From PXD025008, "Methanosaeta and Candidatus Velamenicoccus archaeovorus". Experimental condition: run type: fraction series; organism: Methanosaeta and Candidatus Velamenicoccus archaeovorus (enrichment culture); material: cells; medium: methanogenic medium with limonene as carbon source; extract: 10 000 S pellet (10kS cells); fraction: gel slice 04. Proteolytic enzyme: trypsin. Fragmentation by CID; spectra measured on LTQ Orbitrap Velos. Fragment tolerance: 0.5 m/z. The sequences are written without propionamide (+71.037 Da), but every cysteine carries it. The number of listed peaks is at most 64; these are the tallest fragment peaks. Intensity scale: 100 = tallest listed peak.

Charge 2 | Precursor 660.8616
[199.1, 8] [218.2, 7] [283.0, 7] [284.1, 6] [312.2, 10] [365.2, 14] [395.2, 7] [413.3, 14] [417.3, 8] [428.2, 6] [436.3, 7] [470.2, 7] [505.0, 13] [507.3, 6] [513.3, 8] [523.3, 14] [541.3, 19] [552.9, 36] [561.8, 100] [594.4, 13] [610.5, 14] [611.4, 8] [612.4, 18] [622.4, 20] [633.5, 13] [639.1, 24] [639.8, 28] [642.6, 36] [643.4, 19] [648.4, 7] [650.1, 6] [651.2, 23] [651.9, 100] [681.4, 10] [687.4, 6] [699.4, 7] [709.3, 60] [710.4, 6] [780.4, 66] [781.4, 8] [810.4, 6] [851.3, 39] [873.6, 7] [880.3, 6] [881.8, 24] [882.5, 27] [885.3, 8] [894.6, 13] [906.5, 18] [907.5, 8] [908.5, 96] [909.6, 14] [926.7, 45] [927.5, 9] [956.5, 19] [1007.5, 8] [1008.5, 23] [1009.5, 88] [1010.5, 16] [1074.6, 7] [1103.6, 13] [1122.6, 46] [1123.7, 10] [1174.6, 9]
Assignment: VVLTGAASDAAFAK
Match confidence: 0.99
Modified residues: none | Precursor error: +0.1 ppm | Matched intensity: 69% | Cleavages seen: 12 of 13 | Observed mass: 1319.709 Da | Residues the ladder does not order: none
Assignments:
y2 +AK: 218.2
y3 +F: 365.2
y4 +A: 436.3
y5 +A: 507.3
y6 +D: 622.4
y7 +S: 709.3
y8 +A: 780.4
y9 +A: 851.3
y10 +G: 908.5
y11 +T: 1009.5
y12 +L: 1122.6
y12 2+: 561.8
b2 +VV: 199.1
b3 +L: 312.2
b4 +T: 413.3
b5 +G: 470.2
b6 +A: 541.3
b7 +A: 612.4
b8 +S: 699.4
b10 +DA: 885.3
b11 +A: 956.5
b12 +F: 1103.6
b13 +A: 1174.6
y9-H2O 2+: 417.3
y12-H2O 2+: 552.9
b4-H2O: 395.2
b6-H2O: 523.3
b7-H2O: 594.4
b8-H2O: 681.4
a6: 513.3
parent-H2O 2+: 651.9
y7 M+1: 710.4
y8 M+1: 781.4
y10 M+1: 909.6
y11 M+1: 1010.5
y12 M+1: 1123.7